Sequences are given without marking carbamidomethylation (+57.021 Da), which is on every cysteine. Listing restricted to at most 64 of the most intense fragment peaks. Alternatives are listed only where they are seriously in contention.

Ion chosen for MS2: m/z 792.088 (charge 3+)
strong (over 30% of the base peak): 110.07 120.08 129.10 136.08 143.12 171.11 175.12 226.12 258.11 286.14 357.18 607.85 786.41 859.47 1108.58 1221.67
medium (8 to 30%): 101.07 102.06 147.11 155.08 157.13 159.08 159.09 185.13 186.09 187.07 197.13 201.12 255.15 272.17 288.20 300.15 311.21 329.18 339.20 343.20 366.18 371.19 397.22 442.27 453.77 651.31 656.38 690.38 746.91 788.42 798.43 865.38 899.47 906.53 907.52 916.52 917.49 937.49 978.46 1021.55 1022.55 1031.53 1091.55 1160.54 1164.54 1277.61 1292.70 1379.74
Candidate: RLFELEEQDLFRDIQGLPR (probable)
Monoisotopic mass: 2373.2441 Da
Share of listed intensity explained: 26%
Backbone bonds with an ion: 7 of 18
Ion assignments: 120.08 imm F, 175.12 y1, 607.85 y10^2, 357.18 int. QDL, 786.41 precursor-17^3, 899.47 b7-18, 255.15 y2-17, 1160.54 b9, 1091.55 b18-18^2, 937.49 y8-17, 272.17 y2, 101.07 imm Q, 917.49 b7, 798.43 y7, 102.06 imm E, 788.42 b6, 442.27 y4

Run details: The sample analysed here came from Mus musculus. Recorded for this sample: genotype: wild type; material: lung; extract: integral membrane fraction (carbonate-extracted); time: adult. Proteolysis was carried out with trypsin.